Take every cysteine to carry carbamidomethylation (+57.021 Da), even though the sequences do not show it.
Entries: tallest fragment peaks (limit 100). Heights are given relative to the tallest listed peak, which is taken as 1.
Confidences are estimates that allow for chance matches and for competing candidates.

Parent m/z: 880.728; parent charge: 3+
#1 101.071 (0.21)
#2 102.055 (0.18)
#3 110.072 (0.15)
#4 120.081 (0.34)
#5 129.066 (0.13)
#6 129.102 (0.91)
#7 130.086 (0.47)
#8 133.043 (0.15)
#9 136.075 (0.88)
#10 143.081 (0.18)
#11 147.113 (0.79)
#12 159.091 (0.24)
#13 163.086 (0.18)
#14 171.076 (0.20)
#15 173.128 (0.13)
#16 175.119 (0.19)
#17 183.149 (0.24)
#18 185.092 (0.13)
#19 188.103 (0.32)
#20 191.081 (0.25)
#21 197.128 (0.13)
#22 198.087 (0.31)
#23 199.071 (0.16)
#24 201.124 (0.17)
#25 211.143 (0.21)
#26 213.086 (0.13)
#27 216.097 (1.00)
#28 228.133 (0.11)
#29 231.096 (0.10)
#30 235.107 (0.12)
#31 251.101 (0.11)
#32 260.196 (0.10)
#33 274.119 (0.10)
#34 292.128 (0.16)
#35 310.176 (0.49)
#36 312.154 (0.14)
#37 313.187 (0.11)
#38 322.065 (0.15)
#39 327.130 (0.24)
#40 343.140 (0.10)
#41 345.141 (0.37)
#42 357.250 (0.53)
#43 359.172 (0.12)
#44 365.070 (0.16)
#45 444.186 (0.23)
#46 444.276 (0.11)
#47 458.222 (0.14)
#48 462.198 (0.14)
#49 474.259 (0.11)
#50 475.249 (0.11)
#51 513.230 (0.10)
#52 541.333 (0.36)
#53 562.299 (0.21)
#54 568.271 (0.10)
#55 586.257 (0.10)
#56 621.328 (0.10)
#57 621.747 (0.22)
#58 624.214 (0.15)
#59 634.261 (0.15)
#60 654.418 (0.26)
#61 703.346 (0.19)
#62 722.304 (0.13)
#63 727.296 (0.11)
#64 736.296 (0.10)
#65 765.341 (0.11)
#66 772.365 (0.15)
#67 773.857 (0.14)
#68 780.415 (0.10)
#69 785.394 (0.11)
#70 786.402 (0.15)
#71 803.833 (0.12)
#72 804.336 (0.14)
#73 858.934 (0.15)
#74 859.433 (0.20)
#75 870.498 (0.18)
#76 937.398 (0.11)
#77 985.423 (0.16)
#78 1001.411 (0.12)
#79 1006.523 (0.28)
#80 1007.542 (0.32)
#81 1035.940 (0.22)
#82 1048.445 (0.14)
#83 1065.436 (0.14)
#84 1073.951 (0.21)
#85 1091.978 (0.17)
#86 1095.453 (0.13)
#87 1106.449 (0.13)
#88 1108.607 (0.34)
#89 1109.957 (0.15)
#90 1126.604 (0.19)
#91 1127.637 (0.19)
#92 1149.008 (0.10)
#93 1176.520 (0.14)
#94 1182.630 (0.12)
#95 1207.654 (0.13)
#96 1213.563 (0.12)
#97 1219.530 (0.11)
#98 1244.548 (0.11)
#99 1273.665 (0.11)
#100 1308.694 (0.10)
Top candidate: NTEILTGSWSDQTYPEGTQAIYK and a calcium ion in place of two protons (+37.947 Da), position not fixed by the fragments (0.40); something unlisted (0.60)
Observed mass: 2639.162 Da
Ion assignments: immonium Q 101.071, immonium E 102.055, y1-H2O+ 129.102, y1-NH3+ 130.086, immonium Y 136.075, y1+ 147.113, immonium W 159.091, a2+ 188.103, b2-H2O+ 198.087, b2-NH3+ 199.071, b2+ 216.097, y2+ 310.176, int(QAI) 313.187, b3-H2O+ 327.130, b3+ 345.141, b4+ 458.222, int(PEGTQ) 513.230, y7+ 780.415, y9+ 1006.523, y19++ 1091.978

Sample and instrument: The study covers Mycobacterium tuberculosis and Homo sapiens. Conditions of this sample: material: blood plasma; extract: FASP tryptic digest. The enzyme used for digestion was trypsin. Spectra were recorded on Q Exactive using HCD fragmentation.